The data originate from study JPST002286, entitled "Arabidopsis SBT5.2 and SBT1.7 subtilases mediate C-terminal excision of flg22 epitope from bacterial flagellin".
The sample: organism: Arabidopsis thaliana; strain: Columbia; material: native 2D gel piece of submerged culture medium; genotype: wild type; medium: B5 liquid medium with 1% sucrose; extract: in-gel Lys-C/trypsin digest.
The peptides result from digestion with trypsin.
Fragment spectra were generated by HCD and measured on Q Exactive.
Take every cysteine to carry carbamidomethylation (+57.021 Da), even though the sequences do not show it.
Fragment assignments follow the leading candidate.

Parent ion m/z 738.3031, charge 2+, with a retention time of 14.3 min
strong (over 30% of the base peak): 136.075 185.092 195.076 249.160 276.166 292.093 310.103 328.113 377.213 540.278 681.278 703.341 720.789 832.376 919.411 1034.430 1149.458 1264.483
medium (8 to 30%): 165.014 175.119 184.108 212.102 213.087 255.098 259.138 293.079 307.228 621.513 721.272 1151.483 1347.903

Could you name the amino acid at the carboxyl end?
The residue is arginine (R).

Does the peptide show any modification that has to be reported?
No, there is none to report.

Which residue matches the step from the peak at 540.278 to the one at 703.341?
With a residue mass of 163.063, tyrosine (Y) matches the gap of 163.063.

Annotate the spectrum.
{"175.119": "y1", "276.166": "y2", "377.213": "y3", "540.278": "y4", "703.341": "y5", "832.376": "y6", "919.411": "y7", "1034.430": "y8", "1149.458": "y9", "1264.483": "y10", "681.278": "y11++", "212.102": "b2", "259.138": "y2-NH3", "195.076": "b2-NH3", "310.103": "b3-NH3", "184.108": "a2", "185.092": "PD-CO internal", "213.087": "PD internal", "328.113": "PDD internal", "136.075": "imm Y"}

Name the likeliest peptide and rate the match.
1. NPDDDSEYYTTR (99%)

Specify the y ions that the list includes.
y1, y2, y3, y4, y5, y6, y7, y8, y9, y10 and y11.

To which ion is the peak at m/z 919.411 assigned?
m/z 919.411: y7, the last 7 residues (SEYYTTR), charge 1+.

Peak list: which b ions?
b2.

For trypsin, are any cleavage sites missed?
Zero.